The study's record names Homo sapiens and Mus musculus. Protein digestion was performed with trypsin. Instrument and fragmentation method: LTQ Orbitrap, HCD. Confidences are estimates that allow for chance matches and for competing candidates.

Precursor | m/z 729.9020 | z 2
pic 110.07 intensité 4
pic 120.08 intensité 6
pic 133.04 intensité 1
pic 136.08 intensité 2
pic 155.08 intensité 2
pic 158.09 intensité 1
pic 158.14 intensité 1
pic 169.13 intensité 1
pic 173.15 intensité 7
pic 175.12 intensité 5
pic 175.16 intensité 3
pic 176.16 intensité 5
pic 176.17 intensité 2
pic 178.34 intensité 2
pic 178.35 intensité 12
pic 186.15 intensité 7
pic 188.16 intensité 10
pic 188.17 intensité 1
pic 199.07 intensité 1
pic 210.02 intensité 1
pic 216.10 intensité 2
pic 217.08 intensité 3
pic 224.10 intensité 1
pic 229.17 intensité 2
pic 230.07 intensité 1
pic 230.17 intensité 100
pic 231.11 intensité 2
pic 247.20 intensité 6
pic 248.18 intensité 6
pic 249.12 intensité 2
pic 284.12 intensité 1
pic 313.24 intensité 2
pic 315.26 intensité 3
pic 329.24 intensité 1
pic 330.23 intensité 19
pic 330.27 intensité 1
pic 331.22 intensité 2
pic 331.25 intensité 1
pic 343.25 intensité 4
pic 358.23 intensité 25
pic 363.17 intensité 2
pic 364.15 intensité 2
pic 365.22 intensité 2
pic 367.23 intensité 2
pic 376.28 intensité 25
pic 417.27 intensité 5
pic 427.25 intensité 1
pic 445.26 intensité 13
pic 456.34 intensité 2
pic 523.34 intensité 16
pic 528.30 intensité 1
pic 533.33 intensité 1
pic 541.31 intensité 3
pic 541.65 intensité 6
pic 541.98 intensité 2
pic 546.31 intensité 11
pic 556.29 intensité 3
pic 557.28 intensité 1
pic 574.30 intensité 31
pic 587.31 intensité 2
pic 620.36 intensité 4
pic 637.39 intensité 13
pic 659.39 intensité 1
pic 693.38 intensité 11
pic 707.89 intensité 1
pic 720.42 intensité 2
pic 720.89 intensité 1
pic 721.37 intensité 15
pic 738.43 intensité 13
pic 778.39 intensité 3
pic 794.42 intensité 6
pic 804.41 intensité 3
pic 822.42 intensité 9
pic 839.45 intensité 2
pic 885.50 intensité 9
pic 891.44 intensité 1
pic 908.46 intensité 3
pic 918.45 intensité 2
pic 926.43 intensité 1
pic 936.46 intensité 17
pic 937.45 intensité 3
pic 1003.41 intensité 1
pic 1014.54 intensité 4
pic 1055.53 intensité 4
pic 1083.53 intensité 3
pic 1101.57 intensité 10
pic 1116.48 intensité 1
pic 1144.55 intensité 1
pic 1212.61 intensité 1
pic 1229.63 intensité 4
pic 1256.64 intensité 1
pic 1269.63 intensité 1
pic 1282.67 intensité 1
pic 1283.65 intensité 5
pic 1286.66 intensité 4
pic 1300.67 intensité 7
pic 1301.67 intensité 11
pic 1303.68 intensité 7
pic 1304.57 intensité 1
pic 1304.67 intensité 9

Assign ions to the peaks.
y1 (376.28) | y2 (523.34) | y3 (637.39) | y4 (738.43) | y5 (885.50) | y6 (1014.54) | y7 (1101.57) | b1 (358.23) | b2 (445.26) | b3 (574.30) | b4 (721.37) | b5 (822.42) | b6 (936.46) | b7 (1083.53) | y3-NH3 (620.36) | y4-H2O (720.42) | b2-H2O (427.25) | b3-H2O (556.29) | b3-NH3 (557.28) | b5-H2O (804.41) | b6-H2O (918.45) | a1 (330.23) | a2 (417.27) | a3 (546.31) | a4 (693.38) | a5 (794.42) | a6 (908.46) | a7 (1055.53) | prec-H2O++ (720.89) | internal SE-H2O (199.07) | internal TN (216.10) | internal SE (217.08) | internal FT-H2O (231.11) | internal FT (249.12) | internal FTN (363.17) | internal SEF (364.15) | imm(F) (120.08) | whole tag (230.17)

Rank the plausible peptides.
[TMT6plex]-QSEFTNFK[TMT6plex]
Conf.: very high

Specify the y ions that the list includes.
y1, y2, y3, y4, y5, y6 and y7.